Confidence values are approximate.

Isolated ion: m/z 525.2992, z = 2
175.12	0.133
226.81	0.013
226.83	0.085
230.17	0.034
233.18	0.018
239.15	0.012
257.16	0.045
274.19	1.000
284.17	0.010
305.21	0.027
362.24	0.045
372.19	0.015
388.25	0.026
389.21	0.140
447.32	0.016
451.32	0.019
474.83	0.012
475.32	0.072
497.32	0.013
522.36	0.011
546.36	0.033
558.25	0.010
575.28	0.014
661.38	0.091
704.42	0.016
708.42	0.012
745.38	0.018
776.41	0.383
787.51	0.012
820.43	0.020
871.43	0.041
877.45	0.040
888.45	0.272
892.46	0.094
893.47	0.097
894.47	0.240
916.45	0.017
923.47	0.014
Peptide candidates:
1. [TMTpro]-GIADDVR, probability 99%
Modified residues: a TMTpro tag on the N-terminus
Explained intensity: 64%
Bond coverage: 6 of 6
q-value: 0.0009
Precursor neutral mass: 1048.584 Da
Explained peaks: y1 = 175.12, y2-17 = 257.16, y2 = 274.19, tag ion = 305.21, b1 = 362.24, y3-17 = 372.19, y3 = 389.21, a2 = 447.32, b2 = 475.32, b3 = 546.36, y5-17 = 558.25, y5 = 575.28, b4 = 661.38, b5 = 776.41

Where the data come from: The protease here was trypsin. Instrument: Orbitrap Fusion Lumos.